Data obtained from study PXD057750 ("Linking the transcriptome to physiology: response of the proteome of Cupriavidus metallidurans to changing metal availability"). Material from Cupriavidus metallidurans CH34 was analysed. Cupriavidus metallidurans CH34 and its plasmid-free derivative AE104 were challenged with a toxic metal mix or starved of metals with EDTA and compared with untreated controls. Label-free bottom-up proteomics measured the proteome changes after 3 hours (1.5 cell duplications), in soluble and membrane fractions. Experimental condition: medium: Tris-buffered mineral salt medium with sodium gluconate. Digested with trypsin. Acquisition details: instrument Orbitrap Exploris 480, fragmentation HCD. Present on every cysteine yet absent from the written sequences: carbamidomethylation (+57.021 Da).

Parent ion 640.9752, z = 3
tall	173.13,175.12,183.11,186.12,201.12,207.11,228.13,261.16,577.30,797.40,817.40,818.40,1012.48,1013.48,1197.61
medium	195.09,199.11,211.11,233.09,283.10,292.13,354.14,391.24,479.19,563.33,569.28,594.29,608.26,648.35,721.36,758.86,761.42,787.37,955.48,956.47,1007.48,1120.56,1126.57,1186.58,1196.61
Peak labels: {"y3+": 391.24, "y5+": 577.30, "y6+": 648.35, "y7+": 761.42, "y12+": 1186.58, "y16++": 758.86, "y17++": 787.37, "b2+": 201.12, "b2-H2O+": 183.11, "a2+": 173.13, "SFG internal": 292.13}
Best match: LSFGSAGN(+0.98)GSSGHLAGEMLK - 65% / another sequence or form - 35%
Measured neutral mass: 1919.904 Da